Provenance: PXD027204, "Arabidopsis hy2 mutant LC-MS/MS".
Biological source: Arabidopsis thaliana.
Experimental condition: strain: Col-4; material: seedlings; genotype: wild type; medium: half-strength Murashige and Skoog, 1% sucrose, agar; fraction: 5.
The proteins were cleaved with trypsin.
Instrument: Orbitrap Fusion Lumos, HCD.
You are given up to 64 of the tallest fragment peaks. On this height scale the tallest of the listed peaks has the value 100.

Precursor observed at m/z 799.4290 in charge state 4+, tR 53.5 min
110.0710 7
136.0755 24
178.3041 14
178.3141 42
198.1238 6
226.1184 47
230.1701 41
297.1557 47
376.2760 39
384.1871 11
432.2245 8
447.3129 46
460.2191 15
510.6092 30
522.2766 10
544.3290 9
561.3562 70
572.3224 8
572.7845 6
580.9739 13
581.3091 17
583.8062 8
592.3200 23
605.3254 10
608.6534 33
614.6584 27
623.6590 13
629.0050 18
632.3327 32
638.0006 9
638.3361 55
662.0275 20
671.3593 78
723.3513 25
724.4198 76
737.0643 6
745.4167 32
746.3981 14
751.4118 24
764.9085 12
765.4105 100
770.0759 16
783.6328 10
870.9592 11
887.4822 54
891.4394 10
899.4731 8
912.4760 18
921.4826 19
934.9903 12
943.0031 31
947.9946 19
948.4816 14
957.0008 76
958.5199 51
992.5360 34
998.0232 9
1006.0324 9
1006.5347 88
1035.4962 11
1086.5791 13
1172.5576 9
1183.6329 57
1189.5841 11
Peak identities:
110.0710: imm H
136.0755: imm Y
198.1238: int. PQ-CO
226.1184: int. PQ
230.1701: whole tag
297.1557: int. PQA
376.2760: y1
384.1871: int. PNTA
447.3129: y2
460.2191: int. PQAY
510.6092: b11(3+)
522.2766: b2
544.3290: y3-NH3
561.3562: y3
580.9739: b13(3+)
581.3091: b13(3+)+i
583.8062: y8-NH3(2+)
592.3200: y8(2+)
614.6584: b14(3+)
638.3361: b15(3+)
671.3593: b16(3+)
723.3513: b5
724.4198: y4
746.3981: b18(3+)
765.4105: b11(2+)
770.0759: b19(3+)
870.9592: b13(2+)
887.4822: y5
891.4394: b7
912.4760: b14-H2O(2+)
921.4826: b14(2+)
947.9946: b15-H2O(2+)
948.4816: b15-NH3(2+)
957.0008: b15(2+)
958.5199: y6
998.0232: b16-NH3(2+)
1006.5347: b16(2+)
1035.4962: b9
1086.5791: y7
1172.5576: b10
1183.6329: y8
Rank 1: [+229.1629]-YEGGSPAGSHK[+229.1629]PNTAVPQAYYNAK[+229.1629], probability 99%
Molecular formula: C135[13C]12H223N34[15N]3O42
Calculated monoisotopic mass: 3193.6765 Da
Precursor mass error: +3.3 ppm
Explained intensity: 76%
Backbone bonds with an ion: 17 of 23
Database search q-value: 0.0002
Neutral mass: 3193.687 Da